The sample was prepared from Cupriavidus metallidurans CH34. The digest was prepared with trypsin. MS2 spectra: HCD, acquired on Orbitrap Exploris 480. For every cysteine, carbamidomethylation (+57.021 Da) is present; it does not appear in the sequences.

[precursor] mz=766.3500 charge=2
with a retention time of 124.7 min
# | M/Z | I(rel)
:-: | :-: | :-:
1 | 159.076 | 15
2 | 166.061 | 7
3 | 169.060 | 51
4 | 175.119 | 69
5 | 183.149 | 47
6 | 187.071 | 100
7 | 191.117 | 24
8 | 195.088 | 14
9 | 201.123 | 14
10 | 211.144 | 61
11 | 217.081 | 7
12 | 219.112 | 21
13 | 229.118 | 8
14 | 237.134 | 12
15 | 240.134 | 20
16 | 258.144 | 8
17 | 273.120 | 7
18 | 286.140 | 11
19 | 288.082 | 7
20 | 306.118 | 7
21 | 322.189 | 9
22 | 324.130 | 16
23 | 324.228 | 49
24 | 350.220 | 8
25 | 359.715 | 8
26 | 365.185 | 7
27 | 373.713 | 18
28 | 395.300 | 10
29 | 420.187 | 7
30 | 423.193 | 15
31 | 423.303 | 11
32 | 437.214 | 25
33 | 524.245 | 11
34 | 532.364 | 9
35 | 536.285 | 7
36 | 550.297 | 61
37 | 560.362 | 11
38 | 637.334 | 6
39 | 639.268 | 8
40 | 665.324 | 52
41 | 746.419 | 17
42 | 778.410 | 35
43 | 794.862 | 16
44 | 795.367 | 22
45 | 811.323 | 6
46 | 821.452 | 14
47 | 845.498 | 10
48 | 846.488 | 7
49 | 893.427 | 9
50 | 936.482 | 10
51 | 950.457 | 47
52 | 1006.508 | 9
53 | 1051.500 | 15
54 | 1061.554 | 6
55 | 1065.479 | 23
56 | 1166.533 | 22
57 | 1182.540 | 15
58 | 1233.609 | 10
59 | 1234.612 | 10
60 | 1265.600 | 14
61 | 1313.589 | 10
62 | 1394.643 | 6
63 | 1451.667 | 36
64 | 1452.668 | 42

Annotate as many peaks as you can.
y1 = 175.119, y4 = 524.245, y5 = 637.334, y7 = 821.452, y8 = 936.482, y9 = 1051.500, y10 = 1182.540, y11 = 1313.589, b2 = 219.112, a2 = 191.117

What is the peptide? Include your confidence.
AFMMDDALLYGER
Match confidence: 99%

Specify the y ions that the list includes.
y1, y4, y5, y7, y8, y9, y10 and y11.

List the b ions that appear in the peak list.
b2.